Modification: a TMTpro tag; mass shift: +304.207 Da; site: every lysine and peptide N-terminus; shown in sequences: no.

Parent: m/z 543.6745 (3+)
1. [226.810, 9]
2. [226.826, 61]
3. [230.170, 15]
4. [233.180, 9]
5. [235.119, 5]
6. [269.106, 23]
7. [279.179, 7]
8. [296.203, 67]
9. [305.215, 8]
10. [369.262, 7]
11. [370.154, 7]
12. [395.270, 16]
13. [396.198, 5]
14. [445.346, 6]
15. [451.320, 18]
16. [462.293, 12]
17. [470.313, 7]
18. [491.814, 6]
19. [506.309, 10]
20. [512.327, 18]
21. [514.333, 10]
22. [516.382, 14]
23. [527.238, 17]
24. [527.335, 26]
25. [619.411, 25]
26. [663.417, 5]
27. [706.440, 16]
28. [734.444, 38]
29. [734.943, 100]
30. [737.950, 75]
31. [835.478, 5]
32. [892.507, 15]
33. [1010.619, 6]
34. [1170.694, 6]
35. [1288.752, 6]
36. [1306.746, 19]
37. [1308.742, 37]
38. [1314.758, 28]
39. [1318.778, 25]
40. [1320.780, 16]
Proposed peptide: KGESPAK [good]
Precursor mass error: -3.8 ppm
Intensity explained: 14%
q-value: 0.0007
From protein: Membrane protein containing HD superfamily hydrolase domain (Bd1486, Q6MMY4)
Protein's organism: Bdellovibrio bacteriovorus
Precursor neutral mass: 1628.002 Da
Order not fixed by the main ion series: P5-A6
Ion assignments:
- 305.215: intact tag
- 369.262: b1++
- 451.320: y1
- 462.293: b3++
- 619.411: y3
- 706.440: y4
- 835.478: y5
- 892.507: y6
- 1010.619: b4

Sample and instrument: The sample derives from Bdellovibrio bacteriovorus HD100. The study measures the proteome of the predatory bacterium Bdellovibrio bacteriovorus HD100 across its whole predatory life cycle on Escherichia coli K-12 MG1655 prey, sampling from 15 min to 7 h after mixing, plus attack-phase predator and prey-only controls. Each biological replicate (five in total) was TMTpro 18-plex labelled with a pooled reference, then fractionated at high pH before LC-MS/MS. Experimental condition: strain: HD100 and K-12 MG1655; material: cell pellet; genotype: wild type; medium: Ca/HEPES buffer. The enzyme used for digestion was trypsin. The peptides were measured on Orbitrap Fusion Lumos.